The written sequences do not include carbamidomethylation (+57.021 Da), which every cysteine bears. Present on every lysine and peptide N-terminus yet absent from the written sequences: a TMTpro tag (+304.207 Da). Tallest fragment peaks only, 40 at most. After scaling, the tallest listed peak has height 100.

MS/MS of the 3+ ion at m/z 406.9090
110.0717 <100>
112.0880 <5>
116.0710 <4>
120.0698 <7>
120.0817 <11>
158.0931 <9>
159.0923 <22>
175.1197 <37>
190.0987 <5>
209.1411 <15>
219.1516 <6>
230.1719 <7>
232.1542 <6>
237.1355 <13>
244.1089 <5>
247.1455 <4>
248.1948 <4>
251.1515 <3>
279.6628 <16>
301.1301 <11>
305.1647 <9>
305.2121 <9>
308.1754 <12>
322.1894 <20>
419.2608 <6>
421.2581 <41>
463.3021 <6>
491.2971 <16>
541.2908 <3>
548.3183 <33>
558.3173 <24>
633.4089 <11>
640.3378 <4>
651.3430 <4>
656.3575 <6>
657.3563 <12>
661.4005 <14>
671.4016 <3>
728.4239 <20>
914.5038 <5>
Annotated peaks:
175.1197 → y1+
322.1894 → y2+
421.2581 → y3+
558.3173 → y4+
279.6628 → y4++
671.4016 → y5+
728.4239 → y6+
491.2971 → b1+
548.3183 → b2+
661.4005 → b3+
158.0931 → y1-NH3+
305.1647 → y2-NH3+
541.2908 → y4-NH3+
463.3021 → a1+
633.4089 → a3+
209.1411 → internal HV-CO
219.1516 → internal VF-CO
237.1355 → internal HV
247.1455 → internal VF
251.1515 → internal LH
308.1754 → internal GLH
110.0717 → H immonium
112.0880 → R-NH3 immonium
120.0817 → F immonium
159.0923 → W immonium
Best hit: WGLHVFR
Estimated probability: 0.99
Close rivals: none
Calculated monoisotopic mass: 1217.6994 Da
Precursor error: +4.7 ppm
Bond coverage: 6 of 6
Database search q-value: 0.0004
Protein: 3',5'-cyclic-AMP phosphodiesterase 4D (Pde4d, Q01063)
Taxon: Mus musculus
Precursor neutral mass: 1217.705 Da
Stretches of unproven order: none

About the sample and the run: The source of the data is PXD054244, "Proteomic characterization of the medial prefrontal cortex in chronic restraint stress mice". The specimen is from Mus musculus. The sample: material: medial prefrontal cortex. Enzymatic digestion was performed using trypsin. Instrument of acquisition: Orbitrap Fusion Lumos.